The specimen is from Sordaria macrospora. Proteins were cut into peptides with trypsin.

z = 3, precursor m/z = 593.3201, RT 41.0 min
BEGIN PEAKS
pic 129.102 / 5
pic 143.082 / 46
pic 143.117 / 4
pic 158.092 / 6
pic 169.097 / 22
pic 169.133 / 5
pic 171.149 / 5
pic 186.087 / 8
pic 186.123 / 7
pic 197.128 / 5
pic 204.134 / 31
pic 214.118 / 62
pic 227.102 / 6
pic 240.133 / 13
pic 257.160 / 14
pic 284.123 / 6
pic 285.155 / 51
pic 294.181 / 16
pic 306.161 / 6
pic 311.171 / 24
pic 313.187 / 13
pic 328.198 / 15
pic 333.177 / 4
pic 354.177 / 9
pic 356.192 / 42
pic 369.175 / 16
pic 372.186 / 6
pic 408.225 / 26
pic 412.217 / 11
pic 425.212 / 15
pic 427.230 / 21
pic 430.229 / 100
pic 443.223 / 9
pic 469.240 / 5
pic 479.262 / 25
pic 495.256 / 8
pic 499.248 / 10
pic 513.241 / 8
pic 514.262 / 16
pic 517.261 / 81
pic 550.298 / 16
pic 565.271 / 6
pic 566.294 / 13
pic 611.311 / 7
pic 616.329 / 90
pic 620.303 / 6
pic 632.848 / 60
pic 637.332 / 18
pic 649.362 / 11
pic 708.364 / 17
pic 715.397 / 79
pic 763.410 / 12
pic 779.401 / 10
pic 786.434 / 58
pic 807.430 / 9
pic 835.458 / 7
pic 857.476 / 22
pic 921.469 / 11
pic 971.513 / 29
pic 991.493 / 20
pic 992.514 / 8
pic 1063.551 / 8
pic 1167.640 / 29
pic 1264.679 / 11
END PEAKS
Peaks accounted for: {"129.102": "y1-H2O", "143.082": "b2", "158.092": "NA-CO internal", "169.133": "PV-CO internal", "186.087": "NA internal", "186.123": "a3", "197.128": "PV internal", "204.134": "y2", "214.118": "b3", "227.102": "PE internal", "257.160": "a4", "284.123": "PEG internal", "285.155": "b4", "294.181": "PPV internal", "311.171": "PVN internal", "328.198": "a5", "333.177": "y3", "356.192": "b5", "408.225": "PPVN internal", "412.217": "y4-H2O", "427.230": "b6", "430.229": "y4", "479.262": "PPVNA internal", "499.248": "y5-H2O", "514.262": "b7", "517.261": "y5", "550.298": "PPVNAA internal", "611.311": "b8", "616.329": "y6", "632.848": "y13^2+", "708.364": "b9", "715.397": "y7", "786.434": "y8", "807.430": "b10", "857.476": "y9", "921.469": "b11", "971.513": "y10", "992.514": "b12", "1063.551": "b13", "1167.640": "y12", "1264.679": "y13"}
Assignment: AAAAAASPPVNAAVVSPEGK
Reliability: 0.99
Mods: none | Monoisotopic mass: 1776.9370 Da | Share of listed intensity explained: 82% | Backbone bonds with an ion: 17 of 19 | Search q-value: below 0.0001 | Protein match: Fe2OG dioxygenase domain-containing protein (SMACR_05760, A0A8S8ZJZ9) | Order not shown by the fragments: G19-K20